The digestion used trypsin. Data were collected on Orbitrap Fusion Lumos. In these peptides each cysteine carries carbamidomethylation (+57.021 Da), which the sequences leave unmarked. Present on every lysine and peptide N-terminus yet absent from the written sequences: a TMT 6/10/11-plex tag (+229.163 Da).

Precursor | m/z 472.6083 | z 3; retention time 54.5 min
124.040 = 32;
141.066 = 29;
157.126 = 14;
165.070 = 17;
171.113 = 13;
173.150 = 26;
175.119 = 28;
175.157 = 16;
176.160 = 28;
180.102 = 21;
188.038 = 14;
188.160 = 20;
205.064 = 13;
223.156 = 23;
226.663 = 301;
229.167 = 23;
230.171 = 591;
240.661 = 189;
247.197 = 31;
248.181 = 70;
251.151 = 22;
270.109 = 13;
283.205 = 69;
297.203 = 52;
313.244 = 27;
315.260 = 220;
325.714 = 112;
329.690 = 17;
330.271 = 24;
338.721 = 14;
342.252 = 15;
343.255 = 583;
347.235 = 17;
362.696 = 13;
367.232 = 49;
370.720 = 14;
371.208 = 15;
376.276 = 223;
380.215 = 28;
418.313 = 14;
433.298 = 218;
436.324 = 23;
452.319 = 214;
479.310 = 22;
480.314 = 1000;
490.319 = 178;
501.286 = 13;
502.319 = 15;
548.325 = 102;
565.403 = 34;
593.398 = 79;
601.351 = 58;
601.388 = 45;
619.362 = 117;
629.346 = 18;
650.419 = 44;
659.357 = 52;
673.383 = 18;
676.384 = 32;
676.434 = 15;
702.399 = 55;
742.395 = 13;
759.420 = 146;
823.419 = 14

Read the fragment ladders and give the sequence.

Precursor record: m/z 472.6083 | charge 3+ | neutral mass 1414.803 Da.

y-ion ladder, read starting at the C-terminus, from H2O plus a proton (19.018):
y1 376.276: +357.258 = K(+229.16)
y2 490.319: +114.043 = N
y3 619.362: +129.043 = E
y5 823.419: +204.057 = a gap that may be G + M(+15.99) (this step gives no order)
What remains between the final y ion and the whole peptide (MH+)? 592.39 = an unresolved gap

Here is the b series, read from the N-terminus and starting from a proton (1.007):
b1 343.255: +342.248 = L/I with the terminal +229.16
b2 480.314: +137.059 = H
b3 593.398: +113.084 = L/I
b4 650.419: +57.021 = G

From b 650.419, y 619.362 and the neutral mass: 147.04 = M(+15.99)

So the match is LHIGM[+15.9949]ENK, and its mass works out to 1414.801 Da. Telling L from I takes more than these masses.

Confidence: very high
Assignments: 171.113 -> int(IG), 205.064 -> int(GM[+15.9949]), 223.156 -> int(HI-CO), 230.171 -> whole tag, 240.661 -> b2++, 251.151 -> int(HI), 297.203 -> b3++, 315.260 -> a1, 325.714 -> b4++, 343.255 -> b1, 376.276 -> y1, 452.319 -> a2, 480.314 -> b2, 490.319 -> y2, 565.403 -> a3, 593.398 -> b3, 601.351 -> y3-H2O, 619.362 -> y3, 650.419 -> b4, 702.399 -> y4-CH4SO, 759.420 -> y5-CH4SO, 823.419 -> y5